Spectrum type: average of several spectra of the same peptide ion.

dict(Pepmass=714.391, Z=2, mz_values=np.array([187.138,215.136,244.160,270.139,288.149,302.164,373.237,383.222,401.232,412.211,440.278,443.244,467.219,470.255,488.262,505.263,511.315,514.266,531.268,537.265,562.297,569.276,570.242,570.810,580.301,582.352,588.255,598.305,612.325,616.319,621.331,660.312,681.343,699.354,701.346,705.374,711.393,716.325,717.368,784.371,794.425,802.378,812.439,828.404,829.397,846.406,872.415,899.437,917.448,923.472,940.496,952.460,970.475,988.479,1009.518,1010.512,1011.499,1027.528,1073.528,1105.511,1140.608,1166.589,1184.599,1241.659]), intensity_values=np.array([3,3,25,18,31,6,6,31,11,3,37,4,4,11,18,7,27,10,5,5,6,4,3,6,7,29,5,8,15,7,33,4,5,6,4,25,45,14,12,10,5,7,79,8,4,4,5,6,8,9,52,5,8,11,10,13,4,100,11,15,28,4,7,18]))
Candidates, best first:
- SVTLSQTEAAPVPK - 99%
Theoretical neutral mass: 1426.7668 Da; Cleavages seen: 10 of 13
Matched peaks:
244.160 y2
440.278 y4
511.315 y5
582.352 y6
711.393 y7
812.439 y8
940.496 y9
1027.528 y10
514.266 y10 2+
1140.608 y11
570.810 y11 2+
1241.659 y12
621.331 y12 2+
288.149 b3
401.232 b4
488.262 b5
616.319 b6
717.368 b7
846.406 b8
917.448 b9
988.479 b10
1184.599 b12
794.425 y8-H2O
923.472 y9-NH3
1009.518 y10-H2O
1010.512 y10-NH3
505.263 y10-H2O 2+
562.297 y11-NH3 2+
612.325 y12-H2O 2+
270.139 b3-H2O
383.222 b4-H2O
470.255 b5-H2O
598.305 b6-H2O
699.354 b7-H2O
828.404 b8-H2O
899.437 b9-H2O
970.475 b10-H2O
1166.589 b12-H2O
373.237 a4
705.374 prec-H2O 2+
187.138 internal TL-CO
215.136 internal TL
302.164 internal TLS
829.397 b8-H2O isotope
1011.499 y10-NH3 isotope

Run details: This one is from Zea mays. Method used for fragmentation: CID.